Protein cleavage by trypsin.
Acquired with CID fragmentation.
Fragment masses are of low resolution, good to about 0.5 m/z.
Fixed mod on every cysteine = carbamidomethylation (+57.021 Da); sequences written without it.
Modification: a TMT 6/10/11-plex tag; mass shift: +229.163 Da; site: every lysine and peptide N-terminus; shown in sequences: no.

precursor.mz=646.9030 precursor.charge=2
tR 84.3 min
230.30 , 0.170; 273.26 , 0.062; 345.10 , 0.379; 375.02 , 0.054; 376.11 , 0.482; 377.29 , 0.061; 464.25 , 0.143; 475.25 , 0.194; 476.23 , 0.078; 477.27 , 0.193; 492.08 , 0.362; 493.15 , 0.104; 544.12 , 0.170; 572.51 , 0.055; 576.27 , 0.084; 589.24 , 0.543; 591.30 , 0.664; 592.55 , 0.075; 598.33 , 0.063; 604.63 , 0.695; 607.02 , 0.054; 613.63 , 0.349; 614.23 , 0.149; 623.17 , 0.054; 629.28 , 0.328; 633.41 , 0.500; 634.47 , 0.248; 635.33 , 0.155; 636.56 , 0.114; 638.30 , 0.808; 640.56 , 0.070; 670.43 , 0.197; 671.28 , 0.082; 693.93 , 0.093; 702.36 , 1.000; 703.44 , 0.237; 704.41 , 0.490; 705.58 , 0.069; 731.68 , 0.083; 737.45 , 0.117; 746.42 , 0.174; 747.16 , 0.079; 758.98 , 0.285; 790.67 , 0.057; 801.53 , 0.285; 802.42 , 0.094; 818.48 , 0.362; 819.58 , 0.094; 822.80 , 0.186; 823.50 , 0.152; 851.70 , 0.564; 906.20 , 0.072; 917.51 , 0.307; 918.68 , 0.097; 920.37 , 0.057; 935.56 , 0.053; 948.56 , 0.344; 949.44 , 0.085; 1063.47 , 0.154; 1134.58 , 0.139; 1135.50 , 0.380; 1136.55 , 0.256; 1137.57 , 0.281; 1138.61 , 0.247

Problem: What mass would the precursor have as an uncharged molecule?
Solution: The value is 1291.791 Da, the product of (m/z − 1.00728) and 2.

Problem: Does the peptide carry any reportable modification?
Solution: The answer is no.

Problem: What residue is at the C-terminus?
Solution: K, that is, lysine.

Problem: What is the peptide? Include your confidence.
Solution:
1. DFVLNVK (prob. 99%)

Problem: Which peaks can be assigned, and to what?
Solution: {"b1": 345.10, "y1": 376.11, "y1 iso1": 377.29, "a2": 464.25, "y2": 475.25, "y2 iso1": 476.23, "b2": 492.08, "b2 iso1": 493.15, "y3": 589.24, "b3": 591.30, "y4": 702.36, "y4 iso1": 703.44, "b4": 704.41, "b4 iso1": 705.58, "y5": 801.53, "y5 iso1": 802.42, "b5": 818.48, "b5 iso1": 819.58, "b6": 917.51, "b6 iso1": 918.68, "y6": 948.56, "y6 iso1": 949.44}

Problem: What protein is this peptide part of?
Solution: Metabotropic glutamate receptor 2 (GRM2, Q14416, Homo sapiens), residues 421 to 427 (not unique: other genes encoding it, 1).

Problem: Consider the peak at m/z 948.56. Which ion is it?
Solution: m/z 948.56 is identified as y6, representing the last 6 residues (FVLNVK), charge 1+.